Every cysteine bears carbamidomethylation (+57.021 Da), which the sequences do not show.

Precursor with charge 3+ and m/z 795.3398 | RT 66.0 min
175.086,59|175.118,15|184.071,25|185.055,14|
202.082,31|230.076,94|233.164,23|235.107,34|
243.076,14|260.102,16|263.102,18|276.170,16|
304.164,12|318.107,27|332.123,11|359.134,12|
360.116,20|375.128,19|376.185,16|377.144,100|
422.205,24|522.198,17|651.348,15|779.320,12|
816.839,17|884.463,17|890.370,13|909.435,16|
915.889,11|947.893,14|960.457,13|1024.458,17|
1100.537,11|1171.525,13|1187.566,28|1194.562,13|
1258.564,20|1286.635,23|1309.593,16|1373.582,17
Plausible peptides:
1. NDFIDFGW[+15.9949]DSFDEETKM[+15.9949]QK [75%]
Neutral mass: 2382.998 Da
Marked peaks: 422.205 y3, 651.348 y5, 909.435 y7, 1024.458 y8, 1171.525 y9, 1258.564 y10, 1373.582 y11, 816.839 y13^2, 890.370 y14^2, 947.893 y15^2, 230.076 b2, 377.144 b3, 960.457 y8-CH4SO, 1194.562 y10-CH4SO, 1309.593 y11-CH4SO, 779.320 y12-H2O^2, 915.889 y15-CH4SO^2, 359.134 b3-H2O, 360.116 b3-NH3, 202.082 a2, 235.107 internal SF, 260.102 internal GW[+15.9949], 263.102 internal DF, 318.107 internal W[+15.9949]D, 375.128 internal GW[+15.9949]D, 376.185 internal DFI, 522.198 internal DFGW[+15.9949]

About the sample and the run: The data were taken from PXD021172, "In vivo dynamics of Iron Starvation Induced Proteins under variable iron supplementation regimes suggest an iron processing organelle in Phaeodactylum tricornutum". Organism of origin: Phaeodactylum tricornutum. Conditions of this sample: material: cells. Protein digestion was performed with trypsin. Instrument | Q Exactive Plus.